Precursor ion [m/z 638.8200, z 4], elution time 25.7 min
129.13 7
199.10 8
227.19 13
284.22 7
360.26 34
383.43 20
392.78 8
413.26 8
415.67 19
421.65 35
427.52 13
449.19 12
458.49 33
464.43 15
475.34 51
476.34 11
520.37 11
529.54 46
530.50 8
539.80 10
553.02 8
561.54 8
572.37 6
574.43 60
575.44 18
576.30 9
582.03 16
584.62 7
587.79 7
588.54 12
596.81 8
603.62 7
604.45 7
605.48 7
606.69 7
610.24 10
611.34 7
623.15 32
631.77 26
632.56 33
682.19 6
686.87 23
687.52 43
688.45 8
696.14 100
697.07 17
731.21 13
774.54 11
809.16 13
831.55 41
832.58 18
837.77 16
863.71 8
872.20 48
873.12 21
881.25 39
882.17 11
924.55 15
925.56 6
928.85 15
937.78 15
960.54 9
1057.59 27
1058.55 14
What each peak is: 360.26 -> y3; 475.34 -> y4; 574.43 -> y5; 687.52 -> y6; 774.54 -> y7; 831.55 -> y8; 960.54 -> y9; 1057.59 -> y10; 529.54 -> y10++; 413.26 -> b3; 924.55 -> b8; 584.62 -> y11-H2O++; 881.25 -> b16-H2O++; 129.13 -> a1; 476.34 -> y4 M+1; 575.44 -> y5 M+1; 688.45 -> y6 M+1; 832.58 -> y8 M+1; 925.56 -> b8 M+1; 1058.55 -> y10 M+1
Rank 1: RKQPPTSEPM[Carbamidomethyl]ASQPEGSLVDGQR
Posterior probability: 25%
Next best: [Carbamidomethyl]-RKQPPTSEPMASQPEGSLVDGQR - 15%
Positional isomers that this scan does not fully resolve.
Measured neutral mass: 2551.251 Da

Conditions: Taxon: Mus musculus. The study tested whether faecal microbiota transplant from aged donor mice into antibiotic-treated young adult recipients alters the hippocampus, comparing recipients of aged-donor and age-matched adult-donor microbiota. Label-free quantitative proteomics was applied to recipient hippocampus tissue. Enzyme used for proteolysis: trypsin. MS2 spectra: HCD, acquired on Orbitrap Fusion ETD. Fragment masses are of low resolution, good to about 0.5 m/z.